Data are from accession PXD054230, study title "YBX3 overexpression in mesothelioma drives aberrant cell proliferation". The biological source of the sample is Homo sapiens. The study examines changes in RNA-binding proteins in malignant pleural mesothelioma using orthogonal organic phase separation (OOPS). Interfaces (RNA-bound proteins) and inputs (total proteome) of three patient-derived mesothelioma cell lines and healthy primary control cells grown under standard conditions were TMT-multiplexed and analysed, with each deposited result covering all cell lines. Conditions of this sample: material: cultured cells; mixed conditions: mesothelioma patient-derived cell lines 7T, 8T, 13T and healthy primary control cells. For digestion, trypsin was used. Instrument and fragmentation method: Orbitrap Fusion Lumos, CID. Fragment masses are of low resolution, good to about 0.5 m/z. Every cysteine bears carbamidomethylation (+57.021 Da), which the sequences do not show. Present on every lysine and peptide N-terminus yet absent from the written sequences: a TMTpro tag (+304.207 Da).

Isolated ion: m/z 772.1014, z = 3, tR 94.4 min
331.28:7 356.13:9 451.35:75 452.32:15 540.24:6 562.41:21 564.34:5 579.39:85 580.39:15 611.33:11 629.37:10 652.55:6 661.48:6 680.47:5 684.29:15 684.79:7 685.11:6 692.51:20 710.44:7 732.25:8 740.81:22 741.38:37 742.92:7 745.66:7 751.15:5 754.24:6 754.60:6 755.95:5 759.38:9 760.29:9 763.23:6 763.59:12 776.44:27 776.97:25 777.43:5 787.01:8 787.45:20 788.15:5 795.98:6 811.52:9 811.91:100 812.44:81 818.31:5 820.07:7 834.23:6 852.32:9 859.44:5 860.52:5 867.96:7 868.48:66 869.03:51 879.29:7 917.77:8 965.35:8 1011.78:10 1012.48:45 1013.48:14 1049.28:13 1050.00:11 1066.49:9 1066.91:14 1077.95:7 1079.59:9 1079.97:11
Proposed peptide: TGLCYLPEELAALQK (0.90)
Calculated monoisotopic mass: 2313.2900 Da
Matched intensity: 52%
Backbone bonds with an ion: 7 of 14
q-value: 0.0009
Order taken from the database: T1-L6, P7-E9
Peaks accounted for:
y1 451.35
y1 13C 452.32
y2-NH3 562.41
y2 579.39
y2 13C 580.39
b9++ 684.29
y3 692.51
b10++ 741.38
y4 763.59
b11++ 776.44
b12++ 811.91
b13-H2O++ 859.44
b13++ 868.48
y13-H2O++ 917.77
b6 1012.48
b6 13C 1013.48